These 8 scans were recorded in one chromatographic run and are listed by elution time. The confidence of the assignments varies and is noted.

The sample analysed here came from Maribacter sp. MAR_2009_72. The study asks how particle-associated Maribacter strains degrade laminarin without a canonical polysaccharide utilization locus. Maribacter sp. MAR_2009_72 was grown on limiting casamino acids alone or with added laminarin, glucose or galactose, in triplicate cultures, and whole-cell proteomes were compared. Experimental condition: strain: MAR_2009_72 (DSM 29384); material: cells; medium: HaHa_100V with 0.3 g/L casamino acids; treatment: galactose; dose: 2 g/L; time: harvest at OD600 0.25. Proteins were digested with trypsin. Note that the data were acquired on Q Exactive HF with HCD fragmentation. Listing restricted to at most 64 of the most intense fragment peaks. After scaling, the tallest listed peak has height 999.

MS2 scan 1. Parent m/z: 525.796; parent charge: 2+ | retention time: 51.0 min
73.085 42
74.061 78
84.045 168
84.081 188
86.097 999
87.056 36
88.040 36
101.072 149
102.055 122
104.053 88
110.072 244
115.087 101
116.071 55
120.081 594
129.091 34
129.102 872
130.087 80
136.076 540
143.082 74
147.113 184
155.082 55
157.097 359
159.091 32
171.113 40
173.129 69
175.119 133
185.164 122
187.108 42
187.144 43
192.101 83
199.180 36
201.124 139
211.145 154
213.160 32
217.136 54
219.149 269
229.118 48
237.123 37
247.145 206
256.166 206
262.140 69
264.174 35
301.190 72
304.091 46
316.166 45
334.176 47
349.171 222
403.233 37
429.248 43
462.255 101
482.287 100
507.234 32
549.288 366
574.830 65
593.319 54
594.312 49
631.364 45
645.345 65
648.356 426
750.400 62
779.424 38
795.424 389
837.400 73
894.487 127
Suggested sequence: GVVFVSISDK (99%)
Intensity explained: 64%
Fragment matches:
73.085 42 unknown
74.061 78 unknown
84.045 168 unknown
84.081 188 K-NH3 immonium
86.097 999 L/I immonium
87.056 36 unknown
88.040 36 D immonium
101.072 149 unknown
102.055 122 unknown
104.053 88 unknown
110.072 244 unknown
115.087 101 unknown
116.071 55 unknown
120.081 594 F immonium
129.091 34 unknown
129.102 872 a2
130.087 80 y1-NH3
136.076 540 unknown
143.082 74 unknown
147.113 184 y1
155.082 55 unknown
157.097 359 b2
159.091 32 unknown
171.113 40 unknown
173.129 69 SI-CO internal
175.119 133 unknown
185.164 122 unknown
187.108 42 VS internal
187.144 43 unknown
192.101 83 unknown
199.180 36 unknown
201.124 139 SI internal
211.145 154 unknown
213.160 32 unknown
217.136 54 unknown
219.149 269 VF-CO internal
229.118 48 unknown
237.123 37 unknown
247.145 206 VF internal
256.166 206 b3
262.140 69 y2
264.174 35 unknown
301.190 72 unknown
304.091 46 unknown
316.166 45 y6-NH3(2+)
334.176 47 FVS internal
349.171 222 y3
403.233 37 b4
429.248 43 unknown
462.255 101 y4
482.287 100 unknown
507.234 32 unknown
549.288 366 y5
574.830 65 unknown
593.319 54 unknown
594.312 49 unknown
631.364 45 unknown
645.345 65 unknown
648.356 426 y6
750.400 62 unknown
779.424 38 unknown
795.424 389 y7
837.400 73 unknown
894.487 127 y8

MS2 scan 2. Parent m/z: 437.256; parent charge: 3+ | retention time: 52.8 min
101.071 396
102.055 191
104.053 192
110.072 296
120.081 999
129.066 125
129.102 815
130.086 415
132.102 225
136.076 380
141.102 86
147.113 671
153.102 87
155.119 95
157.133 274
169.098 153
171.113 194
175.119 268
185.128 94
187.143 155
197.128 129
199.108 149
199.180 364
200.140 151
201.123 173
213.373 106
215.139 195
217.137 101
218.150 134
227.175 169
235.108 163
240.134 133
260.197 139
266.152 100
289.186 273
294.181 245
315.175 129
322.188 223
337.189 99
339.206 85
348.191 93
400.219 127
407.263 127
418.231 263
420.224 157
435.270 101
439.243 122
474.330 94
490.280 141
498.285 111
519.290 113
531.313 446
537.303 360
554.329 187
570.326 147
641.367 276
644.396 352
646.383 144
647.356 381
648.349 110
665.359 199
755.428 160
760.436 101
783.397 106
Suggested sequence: VNKEVVSFLFK (98%)
Intensity explained: 33%
Fragment matches:
101.071 396 unknown
102.055 191 E immonium
104.053 192 unknown
110.072 296 unknown
120.081 999 F immonium
129.066 125 unknown
129.102 815 y1-H2O
130.086 415 y1-NH3
132.102 225 unknown
136.076 380 unknown
141.102 86 unknown
147.113 671 y1
153.102 87 unknown
155.119 95 unknown
157.133 274 unknown
169.098 153 unknown
171.113 194 unknown
175.119 268 unknown
185.128 94 unknown
187.143 155 unknown
197.128 129 unknown
199.108 149 unknown
199.180 364 unknown
200.140 151 unknown
201.123 173 unknown
213.373 106 unknown
215.139 195 unknown
217.137 101 unknown
218.150 134 unknown
227.175 169 unknown
235.108 163 unknown
240.134 133 unknown
260.197 139 unknown
266.152 100 unknown
289.186 273 unknown
294.181 245 y2
315.175 129 unknown
322.188 223 unknown
337.189 99 unknown
339.206 85 unknown
348.191 93 SFL internal
400.219 127 unknown
407.263 127 y3
418.231 263 unknown
420.224 157 unknown
435.270 101 unknown
439.243 122 unknown
474.330 94 unknown
490.280 141 unknown
498.285 111 unknown
519.290 113 unknown
531.313 446 unknown
537.303 360 y4-NH3
554.329 187 y4
570.326 147 b5
641.367 276 y5
644.396 352 unknown
646.383 144 unknown
647.356 381 unknown
648.349 110 unknown
665.359 199 unknown
755.428 160 unknown
760.436 101 unknown
783.397 106 unknown
Likely interfering peptide: TPPAAVQLLEAAK, charge 3, m/z 436.92; its peaks: b2 199.11 | y2 218.15 | y3 289.19 | y4 418.23 | y5 531.31 | y6 644.40 | b7 665.36

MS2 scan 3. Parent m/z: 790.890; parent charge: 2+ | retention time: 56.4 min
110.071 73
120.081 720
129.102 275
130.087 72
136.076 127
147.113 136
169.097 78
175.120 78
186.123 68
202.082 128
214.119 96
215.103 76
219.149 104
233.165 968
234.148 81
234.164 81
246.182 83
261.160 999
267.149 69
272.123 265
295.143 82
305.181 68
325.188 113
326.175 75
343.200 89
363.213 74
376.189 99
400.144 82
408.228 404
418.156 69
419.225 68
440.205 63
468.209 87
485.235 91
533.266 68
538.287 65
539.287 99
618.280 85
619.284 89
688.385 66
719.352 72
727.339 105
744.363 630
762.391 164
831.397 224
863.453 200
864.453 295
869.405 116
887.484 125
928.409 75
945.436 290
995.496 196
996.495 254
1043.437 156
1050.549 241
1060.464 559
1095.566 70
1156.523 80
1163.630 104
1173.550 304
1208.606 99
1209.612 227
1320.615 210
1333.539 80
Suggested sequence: SNSEIYAQVIDDVK (90%)
Intensity explained: 14%
Fragment matches:
110.071 73 unknown
120.081 720 unknown
129.102 275 y1-H2O
130.087 72 y1-NH3
136.076 127 Y immonium
147.113 136 y1
169.097 78 unknown
175.120 78 unknown
186.123 68 unknown
202.082 128 b2
214.119 96 unknown
215.103 76 unknown
219.149 104 unknown
233.165 968 unknown
234.148 81 unknown
234.164 81 unknown
246.182 83 y2
261.160 999 unknown
267.149 69 unknown
272.123 265 unknown
295.143 82 unknown
305.181 68 unknown
325.188 113 unknown
326.175 75 unknown
343.200 89 y3-H2O
363.213 74 unknown
376.189 99 unknown
400.144 82 b4-H2O
408.228 404 unknown
418.156 69 b4
419.225 68 unknown
440.205 63 unknown
468.209 87 unknown
485.235 91 unknown
533.266 68 unknown
538.287 65 unknown
539.287 99 unknown
618.280 85 unknown
619.284 89 unknown
688.385 66 y6
719.352 72 unknown
727.339 105 unknown
744.363 630 unknown
762.391 164 unknown
831.397 224 unknown
863.453 200 unknown
864.453 295 unknown
869.405 116 unknown
887.484 125 y8
928.409 75 unknown
945.436 290 unknown
995.496 196 unknown
996.495 254 unknown
1043.437 156 unknown
1050.549 241 y9
1060.464 559 unknown
1095.566 70 unknown
1156.523 80 unknown
1163.630 104 y10
1173.550 304 unknown
1208.606 99 unknown
1209.612 227 unknown
1320.615 210 unknown
1333.539 80 unknown

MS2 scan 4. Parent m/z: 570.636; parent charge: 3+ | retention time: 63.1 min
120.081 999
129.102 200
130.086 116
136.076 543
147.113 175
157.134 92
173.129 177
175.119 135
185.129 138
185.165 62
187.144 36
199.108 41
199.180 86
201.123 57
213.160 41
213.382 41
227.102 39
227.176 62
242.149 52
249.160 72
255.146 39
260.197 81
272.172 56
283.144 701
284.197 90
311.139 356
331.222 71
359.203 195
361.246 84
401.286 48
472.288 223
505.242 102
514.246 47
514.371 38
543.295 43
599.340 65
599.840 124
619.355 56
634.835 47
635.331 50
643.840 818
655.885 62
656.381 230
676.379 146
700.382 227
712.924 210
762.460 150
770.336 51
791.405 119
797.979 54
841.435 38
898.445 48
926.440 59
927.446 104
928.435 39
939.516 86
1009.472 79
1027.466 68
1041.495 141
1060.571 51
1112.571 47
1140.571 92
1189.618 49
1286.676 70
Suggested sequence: FYIPEEDRWITLK (99%)
Intensity explained: 53%
Fragment matches:
120.081 999 F immonium
129.102 200 y1-H2O
130.086 116 y1-NH3
136.076 543 Y immonium
147.113 175 y1
157.134 92 unknown
173.129 177 unknown
175.119 135 unknown
185.129 138 unknown
185.165 62 unknown
187.144 36 unknown
199.108 41 PE-CO internal
199.180 86 unknown
201.123 57 unknown
213.160 41 unknown
213.382 41 unknown
227.102 39 PE internal
227.176 62 unknown
242.149 52 unknown
249.160 72 unknown
255.146 39 unknown
260.197 81 y2
272.172 56 unknown
283.144 701 a2
284.197 90 unknown
311.139 356 b2
331.222 71 unknown
359.203 195 unknown
361.246 84 y3
401.286 48 unknown
472.288 223 unknown
505.242 102 unknown
514.246 47 unknown
514.371 38 unknown
543.295 43 unknown
599.340 65 unknown
599.840 124 unknown
619.355 56 unknown
634.835 47 y10-H2O(2+)
635.331 50 y10-NH3(2+)
643.840 818 y10(2+)
655.885 62 unknown
656.381 230 unknown
676.379 146 unknown
700.382 227 y11(2+)
712.924 210 unknown
762.460 150 unknown
770.336 51 unknown
791.405 119 unknown
797.979 54 unknown
841.435 38 unknown
898.445 48 unknown
926.440 59 unknown
927.446 104 unknown
928.435 39 unknown
939.516 86 unknown
1009.472 79 unknown
1027.466 68 unknown
1041.495 141 unknown
1060.571 51 y8
1112.571 47 unknown
1140.571 92 unknown
1189.618 49 y9
1286.676 70 y10
Likely interfering peptide: YDKSEFFDGFISPR, charge 3, m/z 569.94; its peaks: y1 175.12 | y2 272.17 | y3 359.20 | y4 472.29 | y5 619.36 | y6 676.38 | b6 770.34 | y7 791.41

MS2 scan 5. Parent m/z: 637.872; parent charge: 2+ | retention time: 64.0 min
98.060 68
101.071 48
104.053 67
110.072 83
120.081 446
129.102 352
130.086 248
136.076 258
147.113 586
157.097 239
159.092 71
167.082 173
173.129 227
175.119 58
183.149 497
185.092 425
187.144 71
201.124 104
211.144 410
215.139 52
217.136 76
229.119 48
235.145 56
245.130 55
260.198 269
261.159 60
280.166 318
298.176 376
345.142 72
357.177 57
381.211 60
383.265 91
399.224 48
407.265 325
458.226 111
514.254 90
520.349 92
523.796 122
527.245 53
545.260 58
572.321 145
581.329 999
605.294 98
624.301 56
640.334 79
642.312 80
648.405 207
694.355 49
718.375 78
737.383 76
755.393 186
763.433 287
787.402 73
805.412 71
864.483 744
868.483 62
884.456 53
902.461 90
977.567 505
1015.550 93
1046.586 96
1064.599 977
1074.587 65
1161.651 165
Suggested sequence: LPSLTDQIFIK (99%)
Intensity explained: 85%
Fragment matches:
98.060 68 unknown
101.071 48 Q immonium
104.053 67 unknown
110.072 83 unknown
120.081 446 F immonium
129.102 352 y1-H2O
130.086 248 y1-NH3
136.076 258 unknown
147.113 586 y1
157.097 239 PS-CO internal
159.092 71 unknown
167.082 173 PS-H2O internal
173.129 227 SL-CO internal
175.119 58 unknown
183.149 497 a2
185.092 425 PS internal
187.144 71 LT-CO internal
201.124 104 SL internal
211.144 410 b2
215.139 52 LT internal
217.136 76 unknown
229.119 48 unknown
235.145 56 unknown
245.130 55 unknown
260.198 269 y2
261.159 60 IF internal
280.166 318 b3-H2O
298.176 376 b3
345.142 72 TDQ internal
357.177 57 DQI internal
381.211 60 unknown
383.265 91 unknown
399.224 48 PSLT internal
407.265 325 y3
458.226 111 LTDQ internal
514.254 90 PSLTD internal
520.349 92 y4
523.796 122 y9-H2O(2+)
527.245 53 unknown
545.260 58 unknown
572.321 145 y10-H2O(2+)
581.329 999 y10(2+)
605.294 98 unknown
624.301 56 unknown
640.334 79 unknown
642.312 80 PSLTDQ internal
648.405 207 y5
694.355 49 unknown
718.375 78 unknown
737.383 76 b7-H2O
755.393 186 b7
763.433 287 y6
787.402 73 unknown
805.412 71 unknown
864.483 744 y7
868.483 62 b8
884.456 53 unknown
902.461 90 unknown
977.567 505 y8
1015.550 93 b9
1046.586 96 y9-H2O
1064.599 977 y9
1074.587 65 unknown
1161.651 165 y10

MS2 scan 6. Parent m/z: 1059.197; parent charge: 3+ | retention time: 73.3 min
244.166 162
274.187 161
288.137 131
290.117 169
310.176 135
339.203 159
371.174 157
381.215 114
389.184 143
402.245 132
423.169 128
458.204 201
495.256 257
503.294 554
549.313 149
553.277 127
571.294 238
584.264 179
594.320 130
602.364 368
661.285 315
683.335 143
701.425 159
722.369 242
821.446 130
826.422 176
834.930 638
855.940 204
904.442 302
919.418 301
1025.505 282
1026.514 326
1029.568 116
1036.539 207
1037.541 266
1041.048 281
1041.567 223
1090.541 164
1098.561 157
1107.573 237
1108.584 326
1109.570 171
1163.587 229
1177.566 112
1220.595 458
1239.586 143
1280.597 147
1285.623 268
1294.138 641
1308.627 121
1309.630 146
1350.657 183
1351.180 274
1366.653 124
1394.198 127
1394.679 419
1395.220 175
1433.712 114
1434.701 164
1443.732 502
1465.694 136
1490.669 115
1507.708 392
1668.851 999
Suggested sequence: TYESIVKGETMPEPGLPESFNVLMHELK (60%)
Fragment matches:
244.166 162 unknown
274.187 161 unknown
288.137 131 unknown
290.117 169 unknown
310.176 135 unknown
339.203 159 unknown
371.174 157 unknown
381.215 114 unknown
389.184 143 unknown
402.245 132 unknown
423.169 128 unknown
458.204 201 unknown
495.256 257 b9-H2O(2+)
503.294 554 unknown
549.313 149 unknown
553.277 127 unknown
571.294 238 unknown
584.264 179 unknown
594.320 130 unknown
602.364 368 unknown
661.285 315 unknown
683.335 143 unknown
701.425 159 unknown
722.369 242 y12(2+)
821.446 130 b7
826.422 176 unknown
834.930 638 unknown
855.940 204 y15(2+)
904.442 302 unknown
919.418 301 unknown
1025.505 282 y18-H2O(2+)
1026.514 326 unknown
1029.568 116 unknown
1036.539 207 unknown
1037.541 266 unknown
1041.048 281 unknown
1041.567 223 unknown
1090.541 164 b10-H2O
1098.561 157 unknown
1107.573 237 unknown
1108.584 326 unknown
1109.570 171 unknown
1163.587 229 unknown
1177.566 112 unknown
1220.595 458 unknown
1239.586 143 b11
1280.597 147 unknown
1285.623 268 unknown
1294.138 641 unknown
1308.627 121 unknown
1309.630 146 unknown
1350.657 183 unknown
1351.180 274 unknown
1366.653 124 unknown
1394.198 127 b25(2+)
1394.679 419 unknown
1395.220 175 unknown
1433.712 114 unknown
1434.701 164 unknown
1443.732 502 y12
1465.694 136 b13
1490.669 115 unknown
1507.708 392 unknown
1668.851 999 unknown

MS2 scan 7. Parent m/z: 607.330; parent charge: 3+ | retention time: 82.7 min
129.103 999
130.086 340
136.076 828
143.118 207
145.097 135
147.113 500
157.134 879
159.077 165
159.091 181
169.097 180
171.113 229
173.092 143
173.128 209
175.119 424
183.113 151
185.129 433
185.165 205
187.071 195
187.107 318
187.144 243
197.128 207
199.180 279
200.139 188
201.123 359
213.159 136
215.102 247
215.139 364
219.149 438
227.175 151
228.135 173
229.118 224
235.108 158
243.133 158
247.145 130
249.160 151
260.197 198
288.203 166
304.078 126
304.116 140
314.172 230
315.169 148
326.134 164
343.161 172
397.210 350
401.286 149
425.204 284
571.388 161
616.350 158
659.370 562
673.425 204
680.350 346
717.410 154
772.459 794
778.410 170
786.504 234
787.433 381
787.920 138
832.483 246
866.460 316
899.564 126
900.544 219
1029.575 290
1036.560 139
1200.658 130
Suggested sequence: FVTLFGGEHSISIGSIR (85%)
Intensity explained: 13%
Fragment matches:
129.103 999 unknown
130.086 340 unknown
136.076 828 unknown
143.118 207 unknown
145.097 135 unknown
147.113 500 unknown
157.134 879 unknown
159.077 165 unknown
159.091 181 unknown
169.097 180 unknown
171.113 229 unknown
173.092 143 unknown
173.128 209 unknown
175.119 424 y1
183.113 151 unknown
185.129 433 unknown
185.165 205 unknown
187.071 195 unknown
187.107 318 unknown
187.144 243 unknown
197.128 207 unknown
199.180 279 unknown
200.139 188 unknown
201.123 359 unknown
213.159 136 unknown
215.102 247 unknown
215.139 364 unknown
219.149 438 a2
227.175 151 unknown
228.135 173 unknown
229.118 224 unknown
235.108 158 unknown
243.133 158 unknown
247.145 130 b2
249.160 151 unknown
260.197 198 unknown
288.203 166 y2
304.078 126 unknown
304.116 140 unknown
314.172 230 unknown
315.169 148 unknown
326.134 164 unknown
343.161 172 unknown
397.210 350 unknown
401.286 149 unknown
425.204 284 unknown
571.388 161 unknown
616.350 158 unknown
659.370 562 unknown
673.425 204 unknown
680.350 346 y13(2+)
717.410 154 unknown
772.459 794 unknown
778.410 170 y15-H2O(2+)
786.504 234 unknown
787.433 381 y15(2+)
787.920 138 unknown
832.483 246 y8
866.460 316 unknown
899.564 126 unknown
900.544 219 unknown
1029.575 290 unknown
1036.560 139 unknown
1200.658 130 unknown

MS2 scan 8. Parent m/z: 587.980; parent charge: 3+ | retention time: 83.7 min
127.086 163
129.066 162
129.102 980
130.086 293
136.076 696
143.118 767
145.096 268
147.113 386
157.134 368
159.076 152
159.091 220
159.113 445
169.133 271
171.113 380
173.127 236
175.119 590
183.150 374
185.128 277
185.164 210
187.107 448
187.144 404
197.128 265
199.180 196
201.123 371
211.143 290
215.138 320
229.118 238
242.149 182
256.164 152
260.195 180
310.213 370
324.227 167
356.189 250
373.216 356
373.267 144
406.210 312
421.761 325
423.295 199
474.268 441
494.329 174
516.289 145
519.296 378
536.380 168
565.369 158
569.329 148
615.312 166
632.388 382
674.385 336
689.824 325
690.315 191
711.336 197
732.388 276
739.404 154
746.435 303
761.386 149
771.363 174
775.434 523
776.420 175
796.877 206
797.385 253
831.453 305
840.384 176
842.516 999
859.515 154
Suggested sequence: TADVLSMAMPLILGAMK (75%); else TADVLSMAMPLLLGAMK (15%)
Fragment matches (top candidate):
127.086 163 unknown
129.066 162 unknown
129.102 980 y1-H2O
130.086 293 y1-NH3
136.076 696 unknown
143.118 767 unknown
145.096 268 a2
147.113 386 y1
157.134 368 unknown
159.076 152 unknown
159.091 220 unknown
159.113 445 unknown
169.133 271 unknown
171.113 380 unknown
173.127 236 unknown
175.119 590 unknown
183.150 374 unknown
185.128 277 unknown
185.164 210 unknown
187.107 448 unknown
187.144 404 unknown
197.128 265 unknown
199.180 196 unknown
201.123 371 unknown
211.143 290 unknown
215.138 320 unknown
229.118 238 unknown
242.149 182 unknown
256.164 152 unknown
260.195 180 unknown
310.213 370 unknown
324.227 167 unknown
356.189 250 unknown
373.216 356 unknown
373.267 144 unknown
406.210 312 y4
421.761 325 y8(2+)
423.295 199 unknown
474.268 441 unknown
494.329 174 unknown
516.289 145 unknown
519.296 378 y5
536.380 168 unknown
565.369 158 unknown
569.329 148 unknown
615.312 166 unknown
632.388 382 unknown
674.385 336 unknown
689.824 325 unknown
690.315 191 unknown
711.336 197 unknown
732.388 276 unknown
739.404 154 unknown
746.435 303 unknown
761.386 149 unknown
771.363 174 b8-H2O
775.434 523 unknown
776.420 175 unknown
796.877 206 unknown
797.385 253 unknown
831.453 305 unknown
840.384 176 unknown
842.516 999 y8
859.515 154 unknown